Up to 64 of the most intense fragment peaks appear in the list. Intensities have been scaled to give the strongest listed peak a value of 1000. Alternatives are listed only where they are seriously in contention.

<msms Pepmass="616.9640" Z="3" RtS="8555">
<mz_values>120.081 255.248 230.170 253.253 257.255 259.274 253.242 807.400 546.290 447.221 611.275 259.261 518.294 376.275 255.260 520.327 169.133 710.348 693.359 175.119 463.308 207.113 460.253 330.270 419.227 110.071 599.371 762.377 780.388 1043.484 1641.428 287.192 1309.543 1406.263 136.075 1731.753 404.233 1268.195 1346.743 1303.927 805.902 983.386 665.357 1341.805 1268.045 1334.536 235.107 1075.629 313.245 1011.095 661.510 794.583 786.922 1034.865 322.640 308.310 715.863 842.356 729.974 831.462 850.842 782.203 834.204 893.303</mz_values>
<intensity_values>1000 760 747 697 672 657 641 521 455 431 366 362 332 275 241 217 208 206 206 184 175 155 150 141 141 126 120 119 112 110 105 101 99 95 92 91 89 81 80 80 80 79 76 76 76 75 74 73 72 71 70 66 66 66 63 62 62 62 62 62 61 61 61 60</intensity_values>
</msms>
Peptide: [TMT6plex]-GC[Carbamidomethyl]VFSFDPVGSYER
Assignment confidence: confident, 99%
Formula: C80[13C]4H122N19[15N]O25S; Monoisotopic mass: 1847.8715 Da; Precursor error: -0.7 ppm; Bond coverage: 9 of 13; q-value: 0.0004; Taxon: Mytilus galloprovincialis
Peaks accounted for:
120.081,F immonium
230.170,whole tag
807.400,y7
546.290,b3
447.221,b2
611.275,y5
518.294,a3
710.348,y6
693.359,b4
175.119,y1
419.227,a2
762.377,b5-H2O
780.388,b5
287.192,b1
136.075,Y immonium

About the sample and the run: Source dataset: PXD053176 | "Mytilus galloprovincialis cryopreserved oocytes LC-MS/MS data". In terms of species, the sample is from Mytilus galloprovincialis. Recorded for this sample: material: oocytes; multiplexed conditions: seawater control, DMSO 1.5 M, ethylene glycol 1.5 M, each cryoprotectant with flash freezing or monitored slow freezing; fraction: 5. Digestion enzyme: trypsin. Instrument: LTQ Orbitrap Elite.